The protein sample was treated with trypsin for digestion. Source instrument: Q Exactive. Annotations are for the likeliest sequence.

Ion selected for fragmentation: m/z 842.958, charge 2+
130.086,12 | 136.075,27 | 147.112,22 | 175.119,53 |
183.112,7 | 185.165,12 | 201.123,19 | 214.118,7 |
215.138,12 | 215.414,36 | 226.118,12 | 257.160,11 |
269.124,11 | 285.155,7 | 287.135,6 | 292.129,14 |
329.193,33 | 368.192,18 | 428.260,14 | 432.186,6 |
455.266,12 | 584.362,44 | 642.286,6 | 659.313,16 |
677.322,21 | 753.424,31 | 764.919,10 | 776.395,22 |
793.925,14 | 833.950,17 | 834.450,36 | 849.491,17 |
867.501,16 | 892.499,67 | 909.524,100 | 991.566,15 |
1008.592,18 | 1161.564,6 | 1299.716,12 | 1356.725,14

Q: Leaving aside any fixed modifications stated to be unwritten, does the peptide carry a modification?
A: No reportable modification.

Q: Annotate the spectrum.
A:
* 175.119 = y1
* 329.193 = y3
* 584.362 = y5
* 909.524 = y8
* 455.266 = y8++
* 1008.592 = y9
* 1299.716 = y11
* 764.919 = y14++
* 214.118 = b3
* 285.155 = b4
* 677.322 = b7
* 776.395 = b8
* 1356.725 = b13
* 892.499 = y8-NH3
* 991.566 = y9-NH3
* 368.192 = b5-H2O
* 659.313 = b7-H2O
* 257.160 = a4
* 833.950 = parent-H2O++
* 834.450 = parent-NH3++
* 287.135 = internal-GGAT
* 292.129 = internal-YQ
* 136.075 = imm. Y

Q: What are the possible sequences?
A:
1. VGGATYQVPVEVRPGR - very high

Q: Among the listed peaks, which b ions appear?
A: b3, b4, b7, b8 and b13.